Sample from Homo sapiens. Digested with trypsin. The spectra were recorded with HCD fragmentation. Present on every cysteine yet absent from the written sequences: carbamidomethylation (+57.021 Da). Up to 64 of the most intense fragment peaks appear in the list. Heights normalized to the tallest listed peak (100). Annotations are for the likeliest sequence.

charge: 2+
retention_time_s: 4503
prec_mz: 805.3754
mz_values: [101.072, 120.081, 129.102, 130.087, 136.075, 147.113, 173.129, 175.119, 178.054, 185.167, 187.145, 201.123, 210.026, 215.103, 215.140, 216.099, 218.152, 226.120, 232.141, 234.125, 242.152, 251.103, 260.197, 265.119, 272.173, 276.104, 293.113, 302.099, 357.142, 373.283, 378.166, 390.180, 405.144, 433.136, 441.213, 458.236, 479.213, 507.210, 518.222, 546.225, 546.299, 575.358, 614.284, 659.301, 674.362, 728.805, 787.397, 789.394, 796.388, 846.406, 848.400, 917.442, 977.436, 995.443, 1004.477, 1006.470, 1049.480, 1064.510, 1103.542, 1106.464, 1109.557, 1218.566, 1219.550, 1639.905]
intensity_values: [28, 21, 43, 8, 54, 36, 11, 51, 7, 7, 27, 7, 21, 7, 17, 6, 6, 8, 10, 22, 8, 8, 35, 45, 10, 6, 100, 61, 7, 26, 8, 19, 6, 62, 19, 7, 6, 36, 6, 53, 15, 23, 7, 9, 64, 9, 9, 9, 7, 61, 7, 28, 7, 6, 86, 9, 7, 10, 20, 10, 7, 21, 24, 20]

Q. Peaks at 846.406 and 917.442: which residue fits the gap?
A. The gap amounts to 71.036; the matching residue is alanine (A) at residue mass 71.037.

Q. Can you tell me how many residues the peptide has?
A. A total of 16 residues.

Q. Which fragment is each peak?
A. 101.072 imm. Q, 136.075 imm. Y, 175.119 y1, 215.103 int. VD, 216.099 int. SAG, 265.119 a2, 293.113 b2, 479.213 a4, 507.210 b4, 546.299 y5, 674.362 y7, 846.406 y9, 917.442 y10, 1004.477 y11, 1103.542 y12, 1218.566 y13

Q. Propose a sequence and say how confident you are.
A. YEVDVSAGN(deam)GAGSVQR, probability 0.99

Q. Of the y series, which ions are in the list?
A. y1, y5, y7, y9, y10, y11, y12 and y13.

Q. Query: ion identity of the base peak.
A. What appears at m/z 293.113 is b2, namely the first 2 residues (YE), charge 1+.

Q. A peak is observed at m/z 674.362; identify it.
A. It is y7 at m/z 674.362: the last 7 residues (GAGSVQR), charge 1+.

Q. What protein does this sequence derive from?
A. Erythropoietin receptor (EPOR, P19235), residues 180 to 195.